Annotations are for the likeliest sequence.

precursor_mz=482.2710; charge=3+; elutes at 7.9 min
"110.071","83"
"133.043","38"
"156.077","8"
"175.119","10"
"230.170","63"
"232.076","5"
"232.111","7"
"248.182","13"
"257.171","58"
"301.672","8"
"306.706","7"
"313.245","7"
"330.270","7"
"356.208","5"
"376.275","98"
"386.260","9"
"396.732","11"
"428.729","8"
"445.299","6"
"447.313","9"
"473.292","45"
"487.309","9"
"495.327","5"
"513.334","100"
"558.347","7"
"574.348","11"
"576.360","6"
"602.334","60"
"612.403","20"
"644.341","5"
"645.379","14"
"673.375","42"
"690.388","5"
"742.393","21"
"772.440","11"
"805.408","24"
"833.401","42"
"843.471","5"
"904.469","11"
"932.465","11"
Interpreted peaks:
376.275	y1
513.334	y2
257.171	y2²⁺
612.403	y3
306.706	y3²⁺
772.440	y4
843.471	y5
473.292	b2
602.334	b3
301.672	b3²⁺
673.375	b4
833.401	b5
932.465	b6
495.327	y2-H2O
445.299	a2
645.379	a4
805.408	a5
232.076	int AC[Carbamidomethyl]
487.309	int K[TMT6plex]E
558.347	int K[TMT6plex]EA
110.071	immonium H
133.043	immonium C(cam)
230.170	whole tag
Ranking:
1) DK[TMT6plex]EAC[Carbamidomethyl]VHK[TMT6plex] [99%]
Mods: a TMT 6/10/11-plex tag on K2, carbamidomethylation on C5 and a TMT 6/10/11-plex tag on K8
Calculated monoisotopic mass: 1443.7910 Da
Error: +0.1 ppm
Share of listed intensity explained: 83%
Backbone bonds with an ion: 6 of 7
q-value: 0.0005
Protein: Serotransferrin (TF, P02787)
Location: 611-618
Organism: Homo sapiens
Measured neutral mass: 1443.791 Da
Order not fixed by the main ion series: D1-K2

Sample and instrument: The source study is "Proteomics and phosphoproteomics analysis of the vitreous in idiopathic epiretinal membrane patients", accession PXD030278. The sample analysed here came from Homo sapiens. Sample details: material: vitreous humor. The protease here was trypsin. Measured on Orbitrap Exploris 480 (HCD).